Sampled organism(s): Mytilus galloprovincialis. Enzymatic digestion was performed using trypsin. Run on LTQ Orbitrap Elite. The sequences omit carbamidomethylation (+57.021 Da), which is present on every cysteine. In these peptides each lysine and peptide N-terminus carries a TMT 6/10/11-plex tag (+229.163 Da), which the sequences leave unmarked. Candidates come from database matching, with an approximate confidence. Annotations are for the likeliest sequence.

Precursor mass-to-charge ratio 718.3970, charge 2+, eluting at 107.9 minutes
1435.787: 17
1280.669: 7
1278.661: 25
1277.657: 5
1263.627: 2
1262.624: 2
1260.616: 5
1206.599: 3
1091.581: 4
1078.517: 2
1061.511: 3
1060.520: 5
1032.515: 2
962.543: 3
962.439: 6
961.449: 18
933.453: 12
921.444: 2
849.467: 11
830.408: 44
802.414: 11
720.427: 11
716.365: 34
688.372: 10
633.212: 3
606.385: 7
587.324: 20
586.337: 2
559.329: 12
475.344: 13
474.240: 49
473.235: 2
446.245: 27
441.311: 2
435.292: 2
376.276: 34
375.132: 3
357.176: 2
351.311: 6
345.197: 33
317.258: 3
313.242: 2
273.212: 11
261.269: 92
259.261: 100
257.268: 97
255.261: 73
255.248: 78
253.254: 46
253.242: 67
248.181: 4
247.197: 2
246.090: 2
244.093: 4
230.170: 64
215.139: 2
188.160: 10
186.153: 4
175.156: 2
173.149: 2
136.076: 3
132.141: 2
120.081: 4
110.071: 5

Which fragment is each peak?
| m/z | ion |
|---|---|
| 376.28 | y1 |
| 475.34 | y2 |
| 606.39 | y3 |
| 720.43 | y4 |
| 849.47 | y5 |
| 345.20 | b1 |
| 474.24 | b2 |
| 587.32 | b3 |
| 716.37 | b4 |
| 830.41 | b5 |
| 961.45 | b6 |
| 1060.52 | b7 |
| 446.25 | a2 |
| 559.33 | a3 |
| 688.37 | a4 |
| 802.41 | a5 |
| 933.45 | a6 |
| 1435.79 | precursor |
| 357.18 | internal IEN |
| 375.13 | internal ENM |
| 230.17 | tag ion |

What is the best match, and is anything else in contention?
DEIENMVK
Confidence: near certain
Other candidates: none

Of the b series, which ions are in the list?
b1, b2, b3, b4, b5, b6 and b7.

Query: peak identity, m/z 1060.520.
m/z 1060.520 is b7: the first 7 residues (DEIENMV), charge 1+.